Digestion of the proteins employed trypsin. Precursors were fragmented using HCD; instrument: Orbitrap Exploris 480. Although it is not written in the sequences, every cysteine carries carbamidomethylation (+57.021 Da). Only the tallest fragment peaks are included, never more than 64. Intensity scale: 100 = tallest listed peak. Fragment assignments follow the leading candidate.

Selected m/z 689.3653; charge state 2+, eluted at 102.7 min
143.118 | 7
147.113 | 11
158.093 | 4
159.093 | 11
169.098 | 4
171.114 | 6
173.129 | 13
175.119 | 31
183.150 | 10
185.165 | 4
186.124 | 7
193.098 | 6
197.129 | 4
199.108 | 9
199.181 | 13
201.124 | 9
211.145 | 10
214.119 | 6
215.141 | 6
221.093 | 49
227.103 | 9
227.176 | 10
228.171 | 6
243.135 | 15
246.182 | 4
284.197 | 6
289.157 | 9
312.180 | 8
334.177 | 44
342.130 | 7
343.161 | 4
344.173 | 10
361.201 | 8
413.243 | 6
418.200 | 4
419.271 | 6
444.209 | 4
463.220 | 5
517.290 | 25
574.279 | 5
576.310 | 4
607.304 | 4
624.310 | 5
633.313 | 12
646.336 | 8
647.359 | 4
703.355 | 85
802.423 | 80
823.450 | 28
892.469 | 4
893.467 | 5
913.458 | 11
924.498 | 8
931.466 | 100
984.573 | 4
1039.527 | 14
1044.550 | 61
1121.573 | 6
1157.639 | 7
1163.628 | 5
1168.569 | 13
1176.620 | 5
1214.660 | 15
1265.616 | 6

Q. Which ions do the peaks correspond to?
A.
175.12,y1
361.20,y2
517.29,y4
646.34,y5
703.36,y6
802.42,y7
931.47,y8
1044.55,y9
1157.64,y10
1214.66,y11
221.09,b2
334.18,b3
576.31,b5
158.09,y1-17
344.17,y2-17
913.46,y8-18
193.10,a2
143.12,int. GL-28
171.11,int. GL
199.18,int. LL-28
215.14,int. LE-28
227.18,int. LL
243.14,int. LE
284.20,int. GLL
343.16,int. VGEG
413.24,int. GLLE
159.09,imm(W)

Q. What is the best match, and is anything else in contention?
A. YGLLEVGEGVWR - almost certain, 99%

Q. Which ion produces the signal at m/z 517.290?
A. m/z 517.290: y4, the last 4 residues (GVWR), charge 1+.

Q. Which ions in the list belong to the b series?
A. b2, b3 and b5.

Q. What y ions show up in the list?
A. y1, y2, y4, y5, y6, y7, y8, y9, y10 and y11.

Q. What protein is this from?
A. Nuclear pore complex protein Nup85 (A0A8R2AI27), residues 473 to 484.